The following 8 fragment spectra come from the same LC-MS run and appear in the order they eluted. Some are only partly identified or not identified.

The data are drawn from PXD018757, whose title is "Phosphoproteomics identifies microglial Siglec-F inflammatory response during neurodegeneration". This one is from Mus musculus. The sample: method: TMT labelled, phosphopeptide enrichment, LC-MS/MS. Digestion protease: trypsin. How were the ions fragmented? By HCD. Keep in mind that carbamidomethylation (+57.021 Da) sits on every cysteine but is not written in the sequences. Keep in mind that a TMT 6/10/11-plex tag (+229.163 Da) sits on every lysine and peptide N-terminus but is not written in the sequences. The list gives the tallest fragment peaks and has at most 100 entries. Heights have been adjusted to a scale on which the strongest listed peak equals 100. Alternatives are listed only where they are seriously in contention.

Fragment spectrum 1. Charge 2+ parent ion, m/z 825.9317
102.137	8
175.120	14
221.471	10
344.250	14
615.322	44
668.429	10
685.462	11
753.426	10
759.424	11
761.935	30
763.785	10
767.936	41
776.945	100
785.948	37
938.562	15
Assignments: 175.12 y(1), 615.32 y(5), 668.43 b(4)-NH3, 685.46 b(4), 776.95 parent-H3PO4^2, 938.56 b(7)-H3PO4
Proposed peptides:
1. RSIVPSS(+79.97)PQSQR | probable, 85%
Protein match: Stromal interaction molecule 2 (Stim2, P83093)

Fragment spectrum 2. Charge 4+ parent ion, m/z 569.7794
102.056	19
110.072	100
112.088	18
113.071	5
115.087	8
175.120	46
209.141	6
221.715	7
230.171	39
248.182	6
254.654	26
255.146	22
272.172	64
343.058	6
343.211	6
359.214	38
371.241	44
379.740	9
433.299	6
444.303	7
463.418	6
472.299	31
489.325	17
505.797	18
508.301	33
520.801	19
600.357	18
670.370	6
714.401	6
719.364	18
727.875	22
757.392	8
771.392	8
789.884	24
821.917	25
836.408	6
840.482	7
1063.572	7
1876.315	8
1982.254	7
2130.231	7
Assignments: 102.06 E immonium, 110.07 H immonium, 112.09 R-NH3 immonium, 175.12 y(1), 230.17 intact tag, 254.65 y(4)^2, 255.15 y(2)-NH3, 272.17 y(2), 359.21 b(1), 371.24 y(3), 444.30 a(2), 472.30 b(2), 508.30 y(4), 600.36 b(3), 670.37 b(10)-H3PO4^2, 714.40 b(4), 727.88 b(11)-H3PO4^2, 771.39 b(12)-H3PO4^2, 789.88 y(14)-H3PO4^2
Proposed peptides:
1. EIQNGTLRES(+79.97)DSEHVPR | likely, 65%
2. EIQNGT(+79.97)LRESDSEHVPR | unlikely, 30%
Protein match: Kinectin (Ktn1, Q61595)

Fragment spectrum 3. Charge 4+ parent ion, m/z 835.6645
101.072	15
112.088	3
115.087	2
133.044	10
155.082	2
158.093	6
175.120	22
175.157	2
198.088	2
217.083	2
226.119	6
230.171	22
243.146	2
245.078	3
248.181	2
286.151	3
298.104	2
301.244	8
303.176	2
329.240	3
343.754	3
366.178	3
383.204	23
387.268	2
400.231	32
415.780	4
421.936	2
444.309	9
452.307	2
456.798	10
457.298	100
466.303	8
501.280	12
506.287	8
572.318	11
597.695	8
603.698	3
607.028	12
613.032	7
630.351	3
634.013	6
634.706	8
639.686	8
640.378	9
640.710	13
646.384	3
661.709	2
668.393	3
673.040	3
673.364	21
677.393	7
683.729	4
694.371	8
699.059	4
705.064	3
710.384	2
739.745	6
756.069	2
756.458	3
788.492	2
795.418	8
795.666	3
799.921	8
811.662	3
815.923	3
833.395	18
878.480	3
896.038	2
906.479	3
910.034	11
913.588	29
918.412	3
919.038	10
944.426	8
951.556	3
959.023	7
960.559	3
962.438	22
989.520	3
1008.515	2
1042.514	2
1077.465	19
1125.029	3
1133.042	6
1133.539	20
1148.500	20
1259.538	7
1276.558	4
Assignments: 101.07 Q immonium, 112.09 R-NH3 immonium, 133.04 C(cam) immonium, 155.08 internal-PG, 158.09 y(1)-NH3, 175.12 y(1), 217.08 internal-DE-CO, 226.12 internal-PQ, 230.17 intact tag, 245.08 internal-DE, 286.15 y(2)-NH3, 301.24 a(1), 303.18 y(2), 329.24 b(1), 343.75 b(2)^2, 383.20 y(3)-NH3, 387.27 b(3)^2, 400.23 y(3), 415.78 b(4)^2, 457.30 b(5)-H3PO4^2, 501.28 y(4), 506.29 b(5)^2, 572.32 y(5), 639.69 b(14)^3, 673.36 y(6), 833.40 y(7), 910.03 b(14)-H3PO4^2, 913.59 b(5)-H3PO4, 944.43 y(8)-H2O, 959.02 b(14)^2, 962.44 y(8), 1077.47 y(9), 1148.50 y(10), 1259.54 y(11)-NH3, 1276.56 y(11)
Proposed peptides:
1. VKSGT(+79.97)PPRPGSVTNM(+15.99)QADECTATPQR | probable, 90%
2. VKSGTPPRPGS(+79.97)VTNM(+15.99)QADECTATPQR | unlikely, 5%
Protein match: Serine/arginine repetitive matrix protein 2 (Srrm2, Q8BTI8)

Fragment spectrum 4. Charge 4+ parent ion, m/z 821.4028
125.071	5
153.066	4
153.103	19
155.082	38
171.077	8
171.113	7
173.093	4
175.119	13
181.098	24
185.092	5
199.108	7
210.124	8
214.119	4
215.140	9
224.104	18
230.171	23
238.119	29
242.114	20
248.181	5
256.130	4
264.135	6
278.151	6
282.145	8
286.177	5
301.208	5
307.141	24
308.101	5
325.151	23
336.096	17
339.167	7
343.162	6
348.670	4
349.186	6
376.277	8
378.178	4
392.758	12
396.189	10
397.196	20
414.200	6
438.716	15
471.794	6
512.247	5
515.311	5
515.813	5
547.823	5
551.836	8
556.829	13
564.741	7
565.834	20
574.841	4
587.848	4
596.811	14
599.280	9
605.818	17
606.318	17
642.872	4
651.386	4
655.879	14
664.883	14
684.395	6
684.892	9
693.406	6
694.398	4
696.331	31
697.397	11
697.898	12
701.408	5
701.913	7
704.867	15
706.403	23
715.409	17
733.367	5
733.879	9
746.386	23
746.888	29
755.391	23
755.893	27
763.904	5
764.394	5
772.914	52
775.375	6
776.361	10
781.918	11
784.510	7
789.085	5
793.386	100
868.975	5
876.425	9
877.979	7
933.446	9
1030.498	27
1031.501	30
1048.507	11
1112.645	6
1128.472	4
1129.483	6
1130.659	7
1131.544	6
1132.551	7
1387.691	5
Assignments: 175.12 y(1), 224.10 internal-PGS-H2O, 230.17 intact tag, 238.12 internal-TPG-H2O, 242.11 internal-PGS, 256.13 internal-TPG, 264.14 internal-PPS-H2O, 282.15 internal-PPS, 286.18 internal-TAI, 301.21 b(1), 336.10 internal-PGT(+79.97), 343.16 internal-TPGS, 348.67 y(6)^2, 349.19 y(3), 392.76 b(4)-H3PO4^2, 397.20 y(7)^2, 414.20 internal-PGSTA, 438.72 y(8)-H3PO4^2, 471.79 b(6)-H3PO4^2, 512.25 y(4), 515.31 b(7)-H3PO4^2, 515.81 b(7)-H3PO4^2 iso1, 564.74 y(10)^2, 565.83 b(8)-H3PO4^2, 599.28 y(5), 605.82 b(8)-H2O^2, 606.32 b(8)-H2O^2 iso1, 664.88 b(10)-H3PO4^2, 696.33 y(6), 704.87 b(10)-H2O^2, 715.41 b(11)-H3PO4^2, 755.39 b(11)-H2O^2, 755.89 b(11)-H2O^2 iso1, 764.39 b(11)^2, 775.38 y(7)-H2O, 776.36 y(7)-NH3, 784.51 b(4)-H3PO4, 793.39 y(7), 876.43 y(8)-H3PO4, 933.45 y(9)-H3PO4, 1030.50 y(10)-H3PO4, 1031.50 y(10)-H3PO4 iso1, 1128.47 y(10), 1130.66 b(8)-H3PO4, 1131.54 y(11)-H3PO4, 1132.55 y(11)-H3PO4 iso1
Proposed peptides:
1. AGKS(+79.97)GTSTPTTPGSTAITPGT(+79.97)PPSYSSR | probable, 95%
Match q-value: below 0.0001
Protein match: Microtubule-associated protein 2 (Map2, P20357)

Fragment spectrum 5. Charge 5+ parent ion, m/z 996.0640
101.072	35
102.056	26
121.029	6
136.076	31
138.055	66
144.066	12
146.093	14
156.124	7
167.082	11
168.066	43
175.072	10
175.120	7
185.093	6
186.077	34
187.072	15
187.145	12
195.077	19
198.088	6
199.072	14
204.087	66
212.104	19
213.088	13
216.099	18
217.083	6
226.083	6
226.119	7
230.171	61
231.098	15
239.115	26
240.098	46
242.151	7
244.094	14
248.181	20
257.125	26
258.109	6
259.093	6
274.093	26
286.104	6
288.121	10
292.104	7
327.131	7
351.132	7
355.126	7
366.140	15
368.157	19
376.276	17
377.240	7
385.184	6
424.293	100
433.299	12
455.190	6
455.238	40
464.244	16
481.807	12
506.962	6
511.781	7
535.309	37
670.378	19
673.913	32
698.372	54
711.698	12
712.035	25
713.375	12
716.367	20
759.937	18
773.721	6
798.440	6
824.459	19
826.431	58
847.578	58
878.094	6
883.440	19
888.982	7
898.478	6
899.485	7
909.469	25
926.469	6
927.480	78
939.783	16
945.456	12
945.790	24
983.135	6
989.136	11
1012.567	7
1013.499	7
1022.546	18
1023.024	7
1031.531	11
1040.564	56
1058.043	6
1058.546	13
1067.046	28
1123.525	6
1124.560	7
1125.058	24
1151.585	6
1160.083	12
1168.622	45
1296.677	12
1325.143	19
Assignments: 101.07 Q immonium, 102.06 E immonium, 136.08 Y immonium, 226.08 internal-GEG-H2O, 230.17 intact tag, 244.09 internal-GEG, 258.11 internal-ADA, 288.12 internal-TEG, 376.28 y(1), 377.24 b(1), 385.18 internal-QQQ, 424.29 y(4)^2, 433.30 y(2), 481.81 y(5)^2, 506.96 y(10)^3, 535.31 b(3), 670.38 a(4), 673.91 y(8)^2, 698.37 b(4), 759.94 y(10)^2, 798.44 a(5), 824.46 y(11)^2, 826.43 b(5), 847.58 y(4), 888.98 y(12)^2, 899.49 a(6), 909.47 b(6)-H2O, 927.48 b(6), 1012.57 a(7), 1022.55 b(7)-H2O, 1031.53 y(15)-H3PO4^2, 1040.56 b(7), 1067.05 y(16)-H3PO4^2, 1124.56 y(17)-H3PO4^2, 1151.59 b(8)-NH3, 1160.08 y(18)-H3PO4^2, 1168.62 b(8), 1296.68 b(9)
Proposed peptides:
1. FTGYQTIQQQSSSETEGEGGNTADAS(+79.97)SEEEGDRVEDGKGK | possible, 55%
2. FTGYQTIQQQSSSETEGEGGNTADASS(+79.97)EEEGDRVEDGKGK | possible, 40%
Protein match: Hepatoma-derived growth factor-related protein 3 (Hdgfl3, Q9JMG7)

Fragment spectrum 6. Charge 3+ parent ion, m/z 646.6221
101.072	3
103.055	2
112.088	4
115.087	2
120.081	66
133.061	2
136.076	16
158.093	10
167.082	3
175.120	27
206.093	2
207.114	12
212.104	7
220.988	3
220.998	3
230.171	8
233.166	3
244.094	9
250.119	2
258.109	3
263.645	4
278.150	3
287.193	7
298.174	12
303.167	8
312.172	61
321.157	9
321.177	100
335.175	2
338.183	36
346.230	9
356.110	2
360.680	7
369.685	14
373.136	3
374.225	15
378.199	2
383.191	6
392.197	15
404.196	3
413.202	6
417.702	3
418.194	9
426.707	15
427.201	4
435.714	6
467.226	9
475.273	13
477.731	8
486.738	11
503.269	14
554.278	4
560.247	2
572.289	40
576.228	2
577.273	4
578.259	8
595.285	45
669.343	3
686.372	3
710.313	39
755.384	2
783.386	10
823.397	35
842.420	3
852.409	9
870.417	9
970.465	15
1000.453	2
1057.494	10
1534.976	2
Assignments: 101.07 Q immonium, 112.09 R-NH3 immonium, 120.08 F immonium, 136.08 Y immonium, 158.09 y(1)-NH3, 175.12 y(1), 212.10 internal-PN, 230.17 intact tag, 244.09 internal-DQ, 258.11 internal-QE, 287.19 b(1), 321.16 y(2)-NH3, 338.18 y(2), 346.23 a(2), 373.14 internal-DQE, 374.23 b(2), 467.23 y(3), 475.27 a(3), 503.27 b(3), 572.29 b(4)-H3PO4, 577.27 y(4)-H2O, 578.26 y(4)-NH3, 595.29 y(4), 669.34 b(5)-H3PO4, 710.31 y(5), 783.39 b(6)-H3PO4, 823.40 y(6), 870.42 b(7)-H3PO4, 970.47 y(7), 1057.49 y(8)
Proposed peptides:
1. GSES(+79.97)PNSFLDQEYR | confident, 99%
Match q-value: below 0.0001
Protein match: Connector enhancer of kinase suppressor of ras 2 (Cnksr2, Q80YA9)

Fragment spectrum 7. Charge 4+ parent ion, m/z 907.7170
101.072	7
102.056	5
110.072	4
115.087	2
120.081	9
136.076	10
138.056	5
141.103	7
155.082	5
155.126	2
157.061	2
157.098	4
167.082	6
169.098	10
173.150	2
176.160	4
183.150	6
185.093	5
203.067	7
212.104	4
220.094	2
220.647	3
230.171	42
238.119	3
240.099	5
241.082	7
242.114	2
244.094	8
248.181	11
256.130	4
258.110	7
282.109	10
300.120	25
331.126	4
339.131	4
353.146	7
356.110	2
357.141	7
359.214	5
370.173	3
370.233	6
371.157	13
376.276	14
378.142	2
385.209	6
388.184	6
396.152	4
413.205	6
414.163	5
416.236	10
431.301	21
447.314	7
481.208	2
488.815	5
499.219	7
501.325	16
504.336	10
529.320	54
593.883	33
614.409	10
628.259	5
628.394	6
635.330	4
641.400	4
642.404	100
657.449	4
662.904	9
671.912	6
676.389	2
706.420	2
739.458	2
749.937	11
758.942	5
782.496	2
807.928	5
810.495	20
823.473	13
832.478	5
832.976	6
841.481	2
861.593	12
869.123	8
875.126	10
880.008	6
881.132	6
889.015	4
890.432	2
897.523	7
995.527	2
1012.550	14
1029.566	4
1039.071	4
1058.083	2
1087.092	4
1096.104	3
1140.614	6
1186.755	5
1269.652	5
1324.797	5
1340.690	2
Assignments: 101.07 Q immonium, 102.06 E immonium, 120.08 F immonium, 141.10 internal-PA-CO, 155.08 internal-GP, 157.10 internal-PS-CO, 167.08 internal-PS-H2O, 169.10 internal-PA, 185.09 internal-PS, 203.07 internal-SD, 212.10 internal-GGP, 230.17 intact tag, 238.12 internal-PAS-H2O, 240.10 internal-QE-H2O, 242.11 internal-GPS, 244.09 internal-DQ, 256.13 internal-PAS, 258.11 internal-QE, 282.11 internal-PSD-H2O, 300.12 internal-PSD, 331.13 internal-SDQ, 357.14 internal-GPSD, 359.21 b(1), 371.16 internal-PASD, 376.28 y(1), 378.14 internal-S(+79.97)PL, 413.21 internal-PSDI, 416.24 b(2), 431.30 y(4)^2, 447.31 y(2), 488.82 y(5)^2, 499.22 internal-PASDQ, 501.33 a(3), 504.34 y(3), 529.32 b(3), 593.88 y(7)^2, 614.41 a(4), 628.26 internal-PASDQE, 628.39 y(8)-H3PO4^2, 642.40 b(4), 671.91 y(9)-H3PO4^2, 739.46 b(5), 758.94 y(11)-H3PO4^2, 782.50 a(6), 807.93 y(11)^2, 810.50 b(6), 832.48 y(12)-H3PO4^2, 832.98 y(12)-H3PO4^2 iso1, 861.59 y(4), 889.02 y(13)-H3PO4^2, 897.52 b(7), 995.53 y(14)^2, 1012.55 b(8), 1140.61 b(9), 1186.76 y(7), 1269.65 b(10), 1340.69 b(11)
Proposed peptides:
1. EGLLPASDQEAGGPSDIFSSSS(+79.97)PLDKGAK | probable, 95%
Protein match: WASH complex subunit 2 (Washc2, Q6PGL7)

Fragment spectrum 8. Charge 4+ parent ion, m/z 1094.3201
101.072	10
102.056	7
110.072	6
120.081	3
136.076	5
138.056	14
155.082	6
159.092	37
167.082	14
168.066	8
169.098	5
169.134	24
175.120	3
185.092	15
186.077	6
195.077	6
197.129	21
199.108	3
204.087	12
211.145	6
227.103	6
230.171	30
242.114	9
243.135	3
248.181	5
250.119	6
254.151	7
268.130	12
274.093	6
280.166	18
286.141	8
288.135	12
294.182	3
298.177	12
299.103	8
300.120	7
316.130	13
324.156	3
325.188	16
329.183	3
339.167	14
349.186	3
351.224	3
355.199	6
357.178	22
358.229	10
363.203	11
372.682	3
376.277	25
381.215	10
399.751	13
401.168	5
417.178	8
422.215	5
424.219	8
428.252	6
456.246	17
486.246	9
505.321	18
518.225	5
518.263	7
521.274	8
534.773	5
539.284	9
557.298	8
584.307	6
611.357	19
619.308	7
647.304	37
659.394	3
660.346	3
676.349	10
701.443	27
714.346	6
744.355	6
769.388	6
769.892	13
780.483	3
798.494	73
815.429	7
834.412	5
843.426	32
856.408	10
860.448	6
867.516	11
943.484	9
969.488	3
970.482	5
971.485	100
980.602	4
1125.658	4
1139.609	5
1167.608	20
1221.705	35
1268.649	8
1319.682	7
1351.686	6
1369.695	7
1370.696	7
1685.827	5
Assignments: 101.07 Q immonium, 102.06 E immonium, 155.08 internal-PG, 159.09 W immonium, 167.08 internal-PS-H2O, 169.13 internal-PV-CO, 185.09 internal-PS, 197.13 internal-PV, 199.11 internal-EP-CO, 211.15 internal-LP, 227.10 internal-EP, 230.17 intact tag, 242.11 internal-PGS, 243.14 internal-EI, 268.13 internal-PST-H2O, 280.17 internal-PVT-H2O, 286.14 internal-PST, 288.14 internal-TW, 294.18 y(3)-NH3^2, 298.18 internal-PVT, 316.13 internal-WE, 325.19 internal-PVQ, 351.22 y(4)^2, 355.20 internal-LPGS, 357.18 internal-PSTA, 358.23 b(1), 376.28 y(1), 399.75 y(5)^2, 417.18 internal-TWE, 456.25 internal-PSTAV, 505.32 y(2), 518.23 internal-TTWE, 518.26 b(2), 557.30 internal-PSTAVT, 611.36 y(10)-H3PO4^2, 619.31 a(3), 647.30 b(3), 660.35 y(10)^2, 701.44 y(4), 714.35 internal-PVTTWE, 744.36 b(4), 780.48 y(5)-H2O, 798.49 y(5), 815.43 a(5), 843.43 b(5), 867.52 y(6)-H3PO4, 943.48 a(6), 971.49 b(6), 980.60 y(7)-H3PO4, 1139.61 a(8), 1167.61 b(8), 1221.71 y(10)-H3PO4, 1268.65 b(9), 1319.68 y(10), 1351.69 b(10)-H2O, 1369.70 b(10), 1370.70 b(10) iso1
Proposed peptides:
1. QCEPVQPVTTWEIASLPSTAVTSETLPGSLS(+79.97)PPVEK | probable, 90%
Protein match: Disks large homolog 1 (Dlg1, Q811D0)